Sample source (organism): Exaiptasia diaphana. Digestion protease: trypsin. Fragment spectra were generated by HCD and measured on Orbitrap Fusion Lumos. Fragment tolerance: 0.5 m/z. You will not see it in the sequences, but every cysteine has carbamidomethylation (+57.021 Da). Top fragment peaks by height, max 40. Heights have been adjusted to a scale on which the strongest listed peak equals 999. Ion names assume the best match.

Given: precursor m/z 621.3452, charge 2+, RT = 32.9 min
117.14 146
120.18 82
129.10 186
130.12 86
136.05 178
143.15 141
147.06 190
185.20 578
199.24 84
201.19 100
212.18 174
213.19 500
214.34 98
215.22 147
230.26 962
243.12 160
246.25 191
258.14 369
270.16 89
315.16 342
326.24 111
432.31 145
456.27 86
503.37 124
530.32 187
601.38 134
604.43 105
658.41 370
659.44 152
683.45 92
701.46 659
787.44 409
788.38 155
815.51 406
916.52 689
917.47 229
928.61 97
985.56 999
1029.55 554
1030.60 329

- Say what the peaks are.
  246.25 [y2 +AR] | 530.32 [y5 +GLN] | 601.38 [y6 +A] | 658.41 [y7 +G] | 787.44 [y8 +E] | 916.52 [y9 +E] | 1029.55 [y10 +I] | 213.19 [b2 +VI] | 326.24 [b3 +I] | 456.27 [y4-NH3] | 185.20 [a2] | 659.44 [y7+i] | 788.38 [y8+i] | 917.47 [y9+i] | 1030.60 [y10+i]

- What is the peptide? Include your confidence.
  VIIEEGAGLNAR [0.99]

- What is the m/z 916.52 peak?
  That's y9 at m/z 916.52, in other words the last 9 residues (EEGAGLNAR), charge 1+.

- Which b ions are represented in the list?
  b2 and b3.